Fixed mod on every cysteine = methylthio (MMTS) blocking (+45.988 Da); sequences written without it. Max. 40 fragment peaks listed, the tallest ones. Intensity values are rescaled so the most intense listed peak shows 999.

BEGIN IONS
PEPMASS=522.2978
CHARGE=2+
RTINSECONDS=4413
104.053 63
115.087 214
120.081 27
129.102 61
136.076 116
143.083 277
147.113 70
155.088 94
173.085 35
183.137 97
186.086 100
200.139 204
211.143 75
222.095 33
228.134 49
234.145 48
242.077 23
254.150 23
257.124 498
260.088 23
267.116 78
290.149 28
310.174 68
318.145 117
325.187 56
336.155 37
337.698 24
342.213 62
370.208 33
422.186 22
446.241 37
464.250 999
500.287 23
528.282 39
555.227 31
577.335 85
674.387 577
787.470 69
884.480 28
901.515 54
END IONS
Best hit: AANLPLPGYK [99%]
Elemental formula: C49H78N12O13
Cleavages seen: 7 of 9
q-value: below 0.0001
Protein's organism: Gallus gallus
Precursor neutral mass: 1042.581 Da
Order not shown by the fragments: P7-G8
Annotated peaks: 115.087 -> a2; 129.102 -> y1-H2O; 136.076 -> imm(Y); 143.083 -> b2; 147.113 -> y1; 186.086 -> AN internal; 200.139 -> NL-CO internal; 211.143 -> LP internal; 228.134 -> NL internal; 257.124 -> b3; 310.174 -> y2; 318.145 -> PGY internal; 325.187 -> NLP internal; 337.698 -> y6 2+; 342.213 -> a4; 370.208 -> b4; 446.241 -> y4-H2O; 464.250 -> y4; 528.282 -> PLPGY internal; 577.335 -> y5; 674.387 -> y6; 787.470 -> y7; 884.480 -> y8-NH3; 901.515 -> y8

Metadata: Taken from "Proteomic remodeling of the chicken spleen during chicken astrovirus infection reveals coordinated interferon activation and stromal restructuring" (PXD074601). The sample material stems from Gallus gallus. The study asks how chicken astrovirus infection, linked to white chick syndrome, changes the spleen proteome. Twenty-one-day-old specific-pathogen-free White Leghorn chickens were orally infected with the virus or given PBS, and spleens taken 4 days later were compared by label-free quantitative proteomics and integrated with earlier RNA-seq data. Recorded for this sample: strain: specific-pathogen-free White Leghorn; material: spleen; time: 4 days post-infection. The protease used was trypsin. The spectra were recorded on Q Exactive.